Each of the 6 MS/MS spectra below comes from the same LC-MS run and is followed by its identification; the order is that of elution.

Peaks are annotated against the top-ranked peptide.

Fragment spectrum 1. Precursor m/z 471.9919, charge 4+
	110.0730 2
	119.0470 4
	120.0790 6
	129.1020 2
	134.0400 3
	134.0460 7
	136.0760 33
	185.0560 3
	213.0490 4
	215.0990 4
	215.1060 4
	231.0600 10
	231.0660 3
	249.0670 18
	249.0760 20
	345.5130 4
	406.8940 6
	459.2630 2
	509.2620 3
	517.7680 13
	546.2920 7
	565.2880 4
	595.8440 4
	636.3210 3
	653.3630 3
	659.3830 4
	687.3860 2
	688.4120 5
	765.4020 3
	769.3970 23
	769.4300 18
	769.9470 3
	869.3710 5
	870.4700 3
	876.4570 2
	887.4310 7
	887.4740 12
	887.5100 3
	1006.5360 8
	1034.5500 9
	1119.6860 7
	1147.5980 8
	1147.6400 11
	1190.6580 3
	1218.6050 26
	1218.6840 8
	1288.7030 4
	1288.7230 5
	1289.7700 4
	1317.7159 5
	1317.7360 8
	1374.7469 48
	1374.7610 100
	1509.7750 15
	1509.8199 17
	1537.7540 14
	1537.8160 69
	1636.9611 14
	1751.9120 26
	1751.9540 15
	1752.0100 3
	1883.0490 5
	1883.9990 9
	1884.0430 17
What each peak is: 134.05 y1 +D, 129.10 b2++ +KK, 1034.55 b9, 517.77 b9++, 345.51 b9+++, 1147.60 b10 +I, 1317.72 b12 +VA, 659.38 b12++, 1374.75 b13 +G, 1751.91 b16 +EFT, 876.46 b16++, 509.26 b9-NH3++, 565.29 b10-H2O++, 1006.54 a9, 120.08 imm(F)
Best hit: KKMGEFELAIVAGEFTD
Reliability: probable
Mods: none
Calculated monoisotopic mass: 1883.9339 Da
Precursor neutral mass: 1883.938 Da

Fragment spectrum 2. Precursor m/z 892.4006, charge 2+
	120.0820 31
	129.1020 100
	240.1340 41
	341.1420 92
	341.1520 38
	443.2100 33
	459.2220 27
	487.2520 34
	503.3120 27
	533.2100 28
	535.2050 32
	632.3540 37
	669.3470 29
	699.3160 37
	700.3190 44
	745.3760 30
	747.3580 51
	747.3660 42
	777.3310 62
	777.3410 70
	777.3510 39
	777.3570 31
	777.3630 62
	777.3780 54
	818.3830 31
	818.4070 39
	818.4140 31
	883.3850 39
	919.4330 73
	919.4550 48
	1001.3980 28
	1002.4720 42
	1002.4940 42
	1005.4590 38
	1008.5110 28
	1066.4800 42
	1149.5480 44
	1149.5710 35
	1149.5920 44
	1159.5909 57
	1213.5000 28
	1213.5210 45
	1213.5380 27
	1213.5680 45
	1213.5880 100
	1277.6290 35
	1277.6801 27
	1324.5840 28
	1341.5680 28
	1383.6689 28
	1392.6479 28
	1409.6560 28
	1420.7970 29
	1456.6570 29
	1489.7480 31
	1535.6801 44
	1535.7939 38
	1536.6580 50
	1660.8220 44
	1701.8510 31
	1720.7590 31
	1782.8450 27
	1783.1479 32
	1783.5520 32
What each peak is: 503.31 y4, 632.35 y5 +E, 747.37 y6 +D, 818.41 y7 +A, 919.46 y8 +T, 1066.48 y9 +M[+15.9949], 1213.54 y10 +F, 1341.57 y11 +Q, 1456.66 y12 +D, 777.35 y13++ +P, 1002.49 y9-CH4SO, 1149.57 y10-CH4SO, 1277.63 y11-CH4SO, 1324.58 y11-NH3, 1392.65 y12-CH4SO, 1535.68 y13-H2O, 1536.66 y13-NH3, 700.32 b6-H2O, 883.39 p-H2O++, 341.15 int. PDQ, 120.08 imm(F)
Best hit: ETPDQFM[+15.9949]TADETRNL
Reliability: confident
Mods: oxidation on M7
Calculated monoisotopic mass: 1782.7730 Da
Precursor neutral mass: 1782.787 Da

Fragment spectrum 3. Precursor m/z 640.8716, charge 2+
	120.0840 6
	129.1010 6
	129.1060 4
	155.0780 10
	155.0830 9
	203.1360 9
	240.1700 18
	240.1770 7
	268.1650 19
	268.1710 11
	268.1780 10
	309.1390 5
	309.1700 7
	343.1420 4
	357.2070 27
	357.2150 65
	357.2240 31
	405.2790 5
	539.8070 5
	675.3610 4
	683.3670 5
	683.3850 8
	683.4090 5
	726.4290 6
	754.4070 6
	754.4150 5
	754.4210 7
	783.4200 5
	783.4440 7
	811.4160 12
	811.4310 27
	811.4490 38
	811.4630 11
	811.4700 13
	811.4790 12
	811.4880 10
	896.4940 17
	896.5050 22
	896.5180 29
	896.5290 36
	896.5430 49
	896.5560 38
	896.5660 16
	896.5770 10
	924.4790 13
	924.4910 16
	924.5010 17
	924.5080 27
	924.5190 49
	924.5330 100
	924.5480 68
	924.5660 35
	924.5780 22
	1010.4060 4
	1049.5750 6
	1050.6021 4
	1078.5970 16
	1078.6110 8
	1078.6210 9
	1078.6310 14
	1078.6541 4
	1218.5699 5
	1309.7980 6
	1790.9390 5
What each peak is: 203.14 y2 +LA, 357.22 y4 +PG, 811.47 y10, 683.39 b7, 754.42 b8 +A, 811.45 b9 +G, 924.53 b10 +L, 1078.60 b12 +PG, 539.81 b12++, 726.43 a8, 783.44 a9, 896.53 a10, 1050.60 a12, 268.17 int. GLP
Best hit: ALREAAAAGLPGLA
Reliability: probable
Mods: none
Calculated monoisotopic mass: 1279.7248 Da
Precursor neutral mass: 1279.729 Da

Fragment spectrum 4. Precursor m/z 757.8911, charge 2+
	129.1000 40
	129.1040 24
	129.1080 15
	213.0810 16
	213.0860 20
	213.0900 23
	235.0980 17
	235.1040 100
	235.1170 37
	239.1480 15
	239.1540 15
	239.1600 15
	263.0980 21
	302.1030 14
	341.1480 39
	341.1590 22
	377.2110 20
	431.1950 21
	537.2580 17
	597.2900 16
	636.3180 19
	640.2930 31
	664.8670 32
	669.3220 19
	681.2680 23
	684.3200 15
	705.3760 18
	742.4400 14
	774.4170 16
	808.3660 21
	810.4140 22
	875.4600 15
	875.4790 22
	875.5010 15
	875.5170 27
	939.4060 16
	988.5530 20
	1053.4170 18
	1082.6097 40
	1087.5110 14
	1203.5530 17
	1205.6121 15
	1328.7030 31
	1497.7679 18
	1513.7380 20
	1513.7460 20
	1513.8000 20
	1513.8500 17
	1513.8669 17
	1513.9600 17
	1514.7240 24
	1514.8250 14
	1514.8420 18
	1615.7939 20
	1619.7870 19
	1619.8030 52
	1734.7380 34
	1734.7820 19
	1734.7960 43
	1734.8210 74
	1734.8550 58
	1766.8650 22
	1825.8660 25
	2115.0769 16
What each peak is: 774.42 y7, 875.48 y8 +T, 988.55 y9 +I, 1328.70 y12 +PDQ, 664.87 y12++, 640.29 b6
Best hit: ADPDQITNIAKTID
Reliability: probable
Mods: none
Calculated monoisotopic mass: 1513.7624 Da
Precursor neutral mass: 1513.768 Da

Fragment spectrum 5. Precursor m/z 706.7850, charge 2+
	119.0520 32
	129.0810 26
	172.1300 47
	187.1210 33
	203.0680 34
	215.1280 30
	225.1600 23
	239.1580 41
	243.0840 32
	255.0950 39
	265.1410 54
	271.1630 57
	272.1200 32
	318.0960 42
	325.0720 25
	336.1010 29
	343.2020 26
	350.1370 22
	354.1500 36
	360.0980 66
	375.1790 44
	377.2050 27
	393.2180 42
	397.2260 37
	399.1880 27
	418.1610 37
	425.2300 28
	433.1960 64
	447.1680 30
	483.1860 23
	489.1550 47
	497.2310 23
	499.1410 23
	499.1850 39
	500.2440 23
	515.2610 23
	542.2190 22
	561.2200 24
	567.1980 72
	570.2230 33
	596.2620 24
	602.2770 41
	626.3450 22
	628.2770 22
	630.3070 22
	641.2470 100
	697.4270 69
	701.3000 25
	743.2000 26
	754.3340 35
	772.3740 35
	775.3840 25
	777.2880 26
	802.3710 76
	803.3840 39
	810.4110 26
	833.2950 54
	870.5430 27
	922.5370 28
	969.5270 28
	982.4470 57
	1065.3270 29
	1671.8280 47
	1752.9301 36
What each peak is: 336.10 y3 +SDD, 483.19 y4 +F, 641.25 y6 +TG, 754.33 y7 +I, 982.45 y9 +PM, 360.10 b3 +DED, 318.10 y3-H2O
Best hit: DEDAPMITGFSDD
Reliability: confident
Mods: none
Calculated monoisotopic mass: 1411.5449 Da
Precursor neutral mass: 1411.555 Da

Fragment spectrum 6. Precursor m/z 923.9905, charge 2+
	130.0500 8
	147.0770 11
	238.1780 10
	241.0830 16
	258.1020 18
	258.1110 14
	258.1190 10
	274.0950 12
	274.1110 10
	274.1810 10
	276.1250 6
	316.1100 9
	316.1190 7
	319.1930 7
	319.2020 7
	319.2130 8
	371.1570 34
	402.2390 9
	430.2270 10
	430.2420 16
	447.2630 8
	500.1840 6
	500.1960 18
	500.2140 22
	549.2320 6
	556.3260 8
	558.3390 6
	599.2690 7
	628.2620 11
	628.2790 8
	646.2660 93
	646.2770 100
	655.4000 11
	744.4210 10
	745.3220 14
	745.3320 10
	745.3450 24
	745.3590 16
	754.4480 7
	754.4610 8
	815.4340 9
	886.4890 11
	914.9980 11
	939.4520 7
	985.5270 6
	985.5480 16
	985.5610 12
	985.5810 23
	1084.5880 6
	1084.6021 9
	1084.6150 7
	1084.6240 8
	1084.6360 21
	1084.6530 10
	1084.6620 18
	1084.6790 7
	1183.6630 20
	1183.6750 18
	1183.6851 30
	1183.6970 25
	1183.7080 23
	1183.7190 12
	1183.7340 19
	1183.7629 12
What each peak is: 147.08 y2 +AG, 556.33 y6, 655.40 y7 +V, 754.46 y8 +V, 1084.60 y11 +CRA, 1183.68 y12 +V, 316.11 b3 +EDA, 886.49 b17++, 646.28 b6-H2O, 745.35 b7-H2O, 915.00 p-H2O++, 430.23 int. VCRA
Best hit: EDAGKYVCRAVVPRVGAG
Reliability: probable
Mods: none
Calculated monoisotopic mass: 1845.9520 Da
Precursor neutral mass: 1845.966 Da

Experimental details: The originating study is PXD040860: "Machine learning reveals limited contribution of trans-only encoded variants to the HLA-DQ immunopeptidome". The analysed material came from Homo sapiens. Experimental condition: run type: fraction series; strain: IHW09075; material: HLA-homozygous B lymphoblastoid cells; medium: RPMI with 15% fetal bovine serum and sodium pyruvate; extract: HLA-DQ-bound peptides (SPVL3 antibody affinity eluate); fraction: RP-HPLC fraction 21. Undigested sample; no protease applied. Instrument for these spectra: TripleTOF 5600.